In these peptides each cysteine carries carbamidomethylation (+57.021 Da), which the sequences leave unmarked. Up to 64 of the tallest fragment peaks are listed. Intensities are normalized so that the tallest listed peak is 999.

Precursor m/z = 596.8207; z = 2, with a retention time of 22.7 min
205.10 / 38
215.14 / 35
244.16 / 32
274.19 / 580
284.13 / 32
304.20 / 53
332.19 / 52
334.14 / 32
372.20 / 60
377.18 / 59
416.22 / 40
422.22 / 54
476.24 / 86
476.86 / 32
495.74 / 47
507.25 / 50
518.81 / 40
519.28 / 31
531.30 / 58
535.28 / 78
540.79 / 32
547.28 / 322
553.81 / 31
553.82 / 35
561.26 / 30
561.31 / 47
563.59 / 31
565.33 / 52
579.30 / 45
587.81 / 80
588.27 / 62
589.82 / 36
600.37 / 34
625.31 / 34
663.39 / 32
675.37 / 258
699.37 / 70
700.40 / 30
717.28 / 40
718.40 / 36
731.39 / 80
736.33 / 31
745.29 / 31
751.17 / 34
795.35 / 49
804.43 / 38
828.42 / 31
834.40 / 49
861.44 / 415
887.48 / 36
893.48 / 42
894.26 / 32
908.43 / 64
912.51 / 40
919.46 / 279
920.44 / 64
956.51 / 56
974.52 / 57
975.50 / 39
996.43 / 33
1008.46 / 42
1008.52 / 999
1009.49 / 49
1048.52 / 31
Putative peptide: AIFGEKASDVR
P(correct): 99%
Mods: none
Cleavages seen: 8 of 10
From protein: DNA-directed RNA polymerase subunit beta (rpoB, B8GZW7)
Protein positions: 910-920
Species: Caulobacter vibrioides
Order not shown by the fragments: G4-E5, V10-R11
Annotated peaks: 274.19 -> y2 +VR, 476.24 -> y4 +SD, 547.28 -> y5 +A, 675.37 -> y6 +K, 861.44 -> y8 +GE, 1008.52 -> y9 +F, 561.31 -> y10++ +I, 332.19 -> b3 +AIF, 804.43 -> b8, 919.46 -> b9 +D, 422.22 -> y8-H2O++, 495.74 -> y9-H2O++, 304.20 -> a3, 587.81 -> precursor-H2O++, 205.10 -> int(FG), 334.14 -> int(FGE)

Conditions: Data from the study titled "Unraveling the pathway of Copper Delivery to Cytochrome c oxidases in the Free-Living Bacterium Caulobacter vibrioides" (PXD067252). Source species: Caulobacter vibrioides NA1000. Experimental condition: strain: NA1000; material: whole cells. enzyme=trypsin. Instrument used: timsTOF Pro.